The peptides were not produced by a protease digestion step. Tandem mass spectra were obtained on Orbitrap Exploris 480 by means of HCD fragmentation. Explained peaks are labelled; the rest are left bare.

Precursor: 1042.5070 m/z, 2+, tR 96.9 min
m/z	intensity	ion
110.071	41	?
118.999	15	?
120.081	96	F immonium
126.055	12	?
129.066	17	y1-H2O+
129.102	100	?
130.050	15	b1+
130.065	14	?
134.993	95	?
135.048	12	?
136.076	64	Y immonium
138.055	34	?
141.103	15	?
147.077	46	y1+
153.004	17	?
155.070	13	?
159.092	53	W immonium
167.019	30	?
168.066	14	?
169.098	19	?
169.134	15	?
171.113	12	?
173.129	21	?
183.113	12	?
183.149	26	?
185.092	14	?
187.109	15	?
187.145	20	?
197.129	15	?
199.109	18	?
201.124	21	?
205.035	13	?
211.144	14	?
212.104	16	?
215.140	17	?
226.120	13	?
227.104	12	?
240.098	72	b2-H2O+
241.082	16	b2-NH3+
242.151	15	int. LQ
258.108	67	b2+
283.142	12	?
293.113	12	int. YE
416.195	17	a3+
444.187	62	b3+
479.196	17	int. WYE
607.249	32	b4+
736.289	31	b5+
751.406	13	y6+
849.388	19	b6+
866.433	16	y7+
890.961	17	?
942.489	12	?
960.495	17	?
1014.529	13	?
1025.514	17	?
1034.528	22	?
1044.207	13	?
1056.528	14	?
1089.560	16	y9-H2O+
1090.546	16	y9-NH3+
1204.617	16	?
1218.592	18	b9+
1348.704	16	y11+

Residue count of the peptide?
The peptide is 16 residues long.

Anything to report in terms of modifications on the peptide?
Yes. Modification(s): acetylation on the N-terminus.

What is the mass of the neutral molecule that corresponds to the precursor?
Evaluating 2 × (m/z − 1.00728) gives 2082.999 Da.

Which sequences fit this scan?
(+42.01)-SQWYELQQLDSKFLEQ
Match confidence: 99%
Other possibilities: none close